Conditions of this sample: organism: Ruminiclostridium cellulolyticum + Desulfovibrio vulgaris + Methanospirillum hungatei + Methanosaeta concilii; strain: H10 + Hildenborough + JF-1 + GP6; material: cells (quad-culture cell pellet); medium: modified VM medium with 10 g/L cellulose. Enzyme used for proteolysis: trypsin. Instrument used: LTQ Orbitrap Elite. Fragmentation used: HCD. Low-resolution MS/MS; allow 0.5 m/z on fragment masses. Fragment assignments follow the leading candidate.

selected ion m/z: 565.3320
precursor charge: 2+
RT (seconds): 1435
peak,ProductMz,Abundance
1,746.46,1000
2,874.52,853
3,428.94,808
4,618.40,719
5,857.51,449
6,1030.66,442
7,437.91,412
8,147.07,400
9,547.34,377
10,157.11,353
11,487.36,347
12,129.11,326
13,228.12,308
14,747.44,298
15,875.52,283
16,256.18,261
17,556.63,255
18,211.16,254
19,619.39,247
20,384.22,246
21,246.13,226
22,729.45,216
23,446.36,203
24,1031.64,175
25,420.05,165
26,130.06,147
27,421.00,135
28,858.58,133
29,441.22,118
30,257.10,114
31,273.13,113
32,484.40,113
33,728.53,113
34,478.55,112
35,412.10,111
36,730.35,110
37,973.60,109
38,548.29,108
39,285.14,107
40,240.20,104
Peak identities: 147.07 is y1; 246.13 is y2; 446.36 is y4; 547.34 is y5; 618.40 is y6; 746.46 is y7; 874.52 is y8; 437.91 is y8++; 973.60 is y9; 487.36 is y9++; 1030.66 is y10; 157.11 is b2; 256.18 is b3; 384.22 is b4; 728.53 is y7-H2O; 729.45 is y7-NH3; 857.51 is y8-NH3; 129.11 is a2; 228.12 is a3 or y2-H2O; 556.63 is p-H2O++; 548.29 is y5 isotope; 619.39 is y6 isotope; 730.35 is y7-NH3 isotope; 747.44 is y7 isotope; 858.58 is y8-NH3 isotope; 875.52 is y8 isotope; 1031.64 is y10 isotope
Proposed peptide: VGVQQATSLVK (99%)
PTMs: none | Calculated monoisotopic mass: 1128.6503 Da | Backbone bonds with an ion: 9 of 10 | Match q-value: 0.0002 | Protein: Putative solute-binding component of ABC transporter (Ccel_2687, B8I712) | Position in protein: 140-150